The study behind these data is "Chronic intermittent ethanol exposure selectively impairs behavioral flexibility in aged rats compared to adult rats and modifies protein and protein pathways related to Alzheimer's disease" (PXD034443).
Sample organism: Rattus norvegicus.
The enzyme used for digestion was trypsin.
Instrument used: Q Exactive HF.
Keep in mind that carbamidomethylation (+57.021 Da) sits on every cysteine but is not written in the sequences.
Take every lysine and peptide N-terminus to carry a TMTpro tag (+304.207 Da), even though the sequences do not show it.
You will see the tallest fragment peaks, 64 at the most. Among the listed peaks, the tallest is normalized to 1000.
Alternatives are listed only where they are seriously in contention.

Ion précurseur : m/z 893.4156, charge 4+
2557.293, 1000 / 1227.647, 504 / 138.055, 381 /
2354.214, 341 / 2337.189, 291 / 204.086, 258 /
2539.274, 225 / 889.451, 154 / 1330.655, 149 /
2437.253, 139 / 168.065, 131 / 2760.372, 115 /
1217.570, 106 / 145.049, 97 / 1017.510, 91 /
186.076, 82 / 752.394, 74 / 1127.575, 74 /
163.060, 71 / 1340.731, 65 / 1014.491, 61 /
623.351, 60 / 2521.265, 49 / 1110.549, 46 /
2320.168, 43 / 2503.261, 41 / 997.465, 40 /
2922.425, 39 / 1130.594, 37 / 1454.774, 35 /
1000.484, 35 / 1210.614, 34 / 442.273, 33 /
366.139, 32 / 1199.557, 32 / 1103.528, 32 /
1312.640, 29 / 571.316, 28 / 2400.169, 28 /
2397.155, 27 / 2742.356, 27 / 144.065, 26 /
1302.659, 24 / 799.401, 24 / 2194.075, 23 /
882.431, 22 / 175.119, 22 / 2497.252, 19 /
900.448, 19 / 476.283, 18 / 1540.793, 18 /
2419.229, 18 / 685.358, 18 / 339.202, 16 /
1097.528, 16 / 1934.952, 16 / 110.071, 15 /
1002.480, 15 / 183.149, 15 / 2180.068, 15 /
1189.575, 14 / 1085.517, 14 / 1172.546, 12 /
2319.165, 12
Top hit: HEN(+1216.42)NTNLPIQHEFSLTR, 0.90
Calculated monoisotopic mass: 3569.6328 Da
Error: +0.1 ppm
Intensity explained: 71%
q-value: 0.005
Organism: Rattus norvegicus
Neutral mass: 3569.633 Da
Assignments: y1 at 175.119, y4 at 476.283, y5 at 623.351, y6 at 752.394, y7 at 889.451, y8 at 1017.510, y9 at 1130.594, y10 at 1227.647, y11 at 1340.731, y12 at 1454.774, b1 at 442.273, b2 at 571.316, b3 at 685.358, b4 at 799.401, b5 at 900.448, b6 at 1014.491, b7 at 1127.575, y8-NH3 at 1000.484, y10-NH3 at 1210.614, b5-H2O at 882.431, b6-NH3 at 997.465, b7-NH3 at 1110.549, ox HexNAc fragment at 138.055, ox HexNAc fragment at 144.065, ox HexNAc-2H2O at 168.065, ox HexNAc-H2O at 186.076, ox HexNAc at 204.086, ox HexHexNAc at 366.139, Y0 at 2354.214, Y1 at 2557.293, Y2 at 2760.372, Y3 at 2922.425, int PIQ at 339.202, imm H at 110.071